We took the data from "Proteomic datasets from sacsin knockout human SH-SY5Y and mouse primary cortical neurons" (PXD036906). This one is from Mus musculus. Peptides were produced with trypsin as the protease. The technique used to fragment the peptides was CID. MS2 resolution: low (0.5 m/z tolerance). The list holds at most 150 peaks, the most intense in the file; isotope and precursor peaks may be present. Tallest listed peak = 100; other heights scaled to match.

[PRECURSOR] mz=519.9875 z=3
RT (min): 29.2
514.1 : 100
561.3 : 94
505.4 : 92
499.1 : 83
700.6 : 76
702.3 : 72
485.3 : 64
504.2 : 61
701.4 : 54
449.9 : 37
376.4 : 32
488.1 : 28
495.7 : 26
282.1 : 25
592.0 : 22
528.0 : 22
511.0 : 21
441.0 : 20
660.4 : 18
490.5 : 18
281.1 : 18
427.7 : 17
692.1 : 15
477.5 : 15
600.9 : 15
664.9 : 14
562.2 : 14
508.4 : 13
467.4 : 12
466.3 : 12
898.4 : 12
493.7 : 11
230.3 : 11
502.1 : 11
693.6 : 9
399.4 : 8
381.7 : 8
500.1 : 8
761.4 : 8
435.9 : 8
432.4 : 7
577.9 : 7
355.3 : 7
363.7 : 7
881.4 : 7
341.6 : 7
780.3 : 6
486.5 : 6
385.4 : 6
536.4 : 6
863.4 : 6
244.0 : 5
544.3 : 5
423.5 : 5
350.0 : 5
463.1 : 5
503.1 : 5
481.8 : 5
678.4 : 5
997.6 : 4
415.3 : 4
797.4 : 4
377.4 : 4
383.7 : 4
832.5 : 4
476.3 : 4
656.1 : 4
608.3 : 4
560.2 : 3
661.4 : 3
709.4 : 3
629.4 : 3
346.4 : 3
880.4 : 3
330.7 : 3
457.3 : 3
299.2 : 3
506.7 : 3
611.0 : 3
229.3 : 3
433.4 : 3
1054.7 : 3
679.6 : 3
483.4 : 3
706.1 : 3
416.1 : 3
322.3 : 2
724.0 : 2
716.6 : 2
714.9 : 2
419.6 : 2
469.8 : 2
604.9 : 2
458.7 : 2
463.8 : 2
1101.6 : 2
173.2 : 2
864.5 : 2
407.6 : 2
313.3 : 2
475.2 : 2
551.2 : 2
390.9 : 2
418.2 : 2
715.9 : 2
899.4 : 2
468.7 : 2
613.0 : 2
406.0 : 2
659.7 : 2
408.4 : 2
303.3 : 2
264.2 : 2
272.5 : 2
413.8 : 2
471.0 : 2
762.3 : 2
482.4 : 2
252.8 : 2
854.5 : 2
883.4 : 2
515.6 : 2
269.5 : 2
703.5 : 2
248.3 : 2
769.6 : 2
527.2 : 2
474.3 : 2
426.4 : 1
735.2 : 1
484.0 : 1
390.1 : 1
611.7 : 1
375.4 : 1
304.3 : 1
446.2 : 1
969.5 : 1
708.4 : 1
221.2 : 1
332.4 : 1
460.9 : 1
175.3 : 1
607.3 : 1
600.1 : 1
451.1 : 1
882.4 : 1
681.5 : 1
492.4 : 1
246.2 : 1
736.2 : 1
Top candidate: [TMT6plex]-KVNPETRQK[TMT6plex]
Conf.: low
Runners-up: K[TMT6plex]VNPETRQK[TMT6plex] (very low)
The site of the modification is ambiguous.
Neutral mass: 1556.941 Da
Annotation for the first candidate: 514.1 prec-H2O 3+; 504.2 y2; 449.9 b6 2+; 376.4 y1; 592.0 b8 2+ or y8-H2O 2+; 528.0 b7 2+; 660.4 y3; 600.9 y8 2+; 898.4 b6; 399.4 b5 2+; 381.7 y4 2+; 761.4 y4; 797.4 b5; 377.4 y1 iso1; 661.4 y3 iso1; 457.3 b2; 1101.6 y7; 899.4 b6 iso1; 762.3 y4 iso1